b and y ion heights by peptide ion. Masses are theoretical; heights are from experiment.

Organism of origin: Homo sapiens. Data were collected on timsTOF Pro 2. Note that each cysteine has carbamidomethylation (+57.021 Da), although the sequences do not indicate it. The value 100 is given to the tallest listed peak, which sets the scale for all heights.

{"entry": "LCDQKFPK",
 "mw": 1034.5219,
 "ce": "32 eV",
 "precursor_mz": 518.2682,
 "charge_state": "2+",
 "peaks": [[244.166,90.0,"y2"],[389.149,52.0,"b3"],[391.234,88.0,"y3"],[517.208,20.0,"b4"],[519.329,54.0,"y4"],[645.302,60.0,"b5"],[647.388,50.0,"y5"],[762.414,24.0,"y6"],[792.371,64.0,"b6"],[922.445,100.0,"y7"]]}

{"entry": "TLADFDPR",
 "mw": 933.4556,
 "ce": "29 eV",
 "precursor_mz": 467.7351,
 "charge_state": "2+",
 "peaks": [[215.139,16.8,"b2"],[272.172,100.0,"y2"],[286.176,26.1,"b3"],[401.203,16.8,"b4"],[534.267,24.5,"y4"],[649.294,20.7,"y5"],[720.331,30.4,"y6"]]}

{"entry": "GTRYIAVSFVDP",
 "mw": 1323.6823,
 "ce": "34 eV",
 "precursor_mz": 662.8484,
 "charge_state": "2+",
 "peaks": [[231.098,53.3,"y2"],[591.325,18.3,"b5"],[662.362,90.0,"b6"],[761.430,100.0,"b7"],[848.462,41.7,"b8"],[995.531,20.0,"b9"],[1094.599,36.7,"b10"],[1209.626,76.7,"b11"]]}

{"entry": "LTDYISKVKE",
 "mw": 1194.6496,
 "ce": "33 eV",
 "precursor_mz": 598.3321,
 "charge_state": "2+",
 "peaks": [[276.155,37.7,"y2"],[330.166,68.8,"b3"],[375.224,70.5,"y3"],[503.319,36.1,"y4"],[590.351,100.0,"y5"],[703.435,80.3,"y6"],[866.498,77.1,"y7"],[981.525,44.3,"y8"],[1048.604,73.8,"b9"],[1082.573,34.4,"y9"]]}

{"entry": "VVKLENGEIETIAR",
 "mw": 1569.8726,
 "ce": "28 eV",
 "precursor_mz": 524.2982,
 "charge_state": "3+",
 "peaks": [[246.156,33.8,"y2"],[342.208,18.0,"b6++"],[359.240,41.4,"y3"],[370.719,10.5,"b7++"],[435.240,34.6,"b8++"],[440.323,47.4,"b4"],[444.743,44.4,"y8++"],[460.288,84.2,"y4"],[569.366,19.5,"b5"],[589.330,100.0,"y5"],[683.409,35.3,"b6"],[686.875,7.5,"y12++"],[702.414,17.3,"y6"],[740.430,26.3,"b7"],[831.457,19.5,"y7"],[869.473,15.8,"b8"],[888.479,39.8,"y8"],[982.557,9.0,"b9"],[1131.564,16.5,"y10"],[1212.647,17.3,"b11"],[1244.648,39.1,"y11"]]}

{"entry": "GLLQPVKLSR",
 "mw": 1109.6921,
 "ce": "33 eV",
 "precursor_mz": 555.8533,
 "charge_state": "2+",
 "peaks": [[284.197,19.7,"b3"],[375.235,30.7,"y3"],[503.330,30.3,"y4"],[602.398,10.1,"y5"],[699.451,100.0,"y6"],[827.510,4.6,"y7"],[849.556,4.6,"b8"],[940.594,4.6,"y8"]]}